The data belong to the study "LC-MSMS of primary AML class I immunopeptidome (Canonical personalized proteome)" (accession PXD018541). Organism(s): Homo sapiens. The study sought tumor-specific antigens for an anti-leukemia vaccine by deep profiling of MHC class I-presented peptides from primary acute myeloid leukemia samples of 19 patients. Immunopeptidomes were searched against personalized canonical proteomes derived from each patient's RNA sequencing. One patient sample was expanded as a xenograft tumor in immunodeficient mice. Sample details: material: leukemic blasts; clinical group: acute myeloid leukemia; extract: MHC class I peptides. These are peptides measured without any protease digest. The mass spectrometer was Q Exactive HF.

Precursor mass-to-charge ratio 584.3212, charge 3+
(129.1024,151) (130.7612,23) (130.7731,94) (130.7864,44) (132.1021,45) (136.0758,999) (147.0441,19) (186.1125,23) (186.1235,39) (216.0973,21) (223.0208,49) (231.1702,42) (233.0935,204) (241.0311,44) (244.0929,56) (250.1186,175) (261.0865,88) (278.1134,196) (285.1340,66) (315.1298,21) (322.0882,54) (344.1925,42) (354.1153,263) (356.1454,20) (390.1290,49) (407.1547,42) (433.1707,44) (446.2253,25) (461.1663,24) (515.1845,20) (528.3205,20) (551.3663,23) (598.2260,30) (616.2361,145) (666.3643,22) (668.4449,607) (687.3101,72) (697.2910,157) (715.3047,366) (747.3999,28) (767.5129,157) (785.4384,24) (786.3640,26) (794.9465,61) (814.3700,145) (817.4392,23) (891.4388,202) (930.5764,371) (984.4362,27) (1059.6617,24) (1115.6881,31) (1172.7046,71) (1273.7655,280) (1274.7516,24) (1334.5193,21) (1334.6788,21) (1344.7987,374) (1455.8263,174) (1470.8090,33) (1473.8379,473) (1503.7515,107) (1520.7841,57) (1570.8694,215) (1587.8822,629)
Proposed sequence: YNEATGGKYVPRAILV
How sure: 0.99
Could also be: none in contention
PTMs: none
Calculated monoisotopic mass: 1749.9414 Da
Error: +0.2 ppm
Cleavages seen: 11 of 15
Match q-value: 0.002
From protein: Tubulin beta chain (TUBB, P07437)
Position in protein: 51-66
Protein's organism: Homo sapiens
Measured neutral mass: 1749.942 Da
Fragment annotation:
ion	m/z
Y immonium	136.0758
internal GK	186.1235
internal TGG	216.0973
y2	231.1702
internal NE	244.0929
a2	250.1186
b2-NH3	261.0865
b2	278.1134
internal NEA	315.1298
internal TGGK	344.1925
b3-NH3	390.1290
b3	407.1547
b4-NH3	461.1663
internal PRAIL	551.3663
y6	668.4449
y7	767.5129
y15-H2O^2	785.4384
b15^2	817.4392
y8	930.5764
b9	984.4362
y10	1115.6881
y11	1172.7046
y12	1273.7655
y13	1344.7987
y14-H2O	1455.8263
y14	1473.8379
b14-NH3	1503.7515
b14	1520.7841
y15-NH3	1570.8694
y15	1587.8822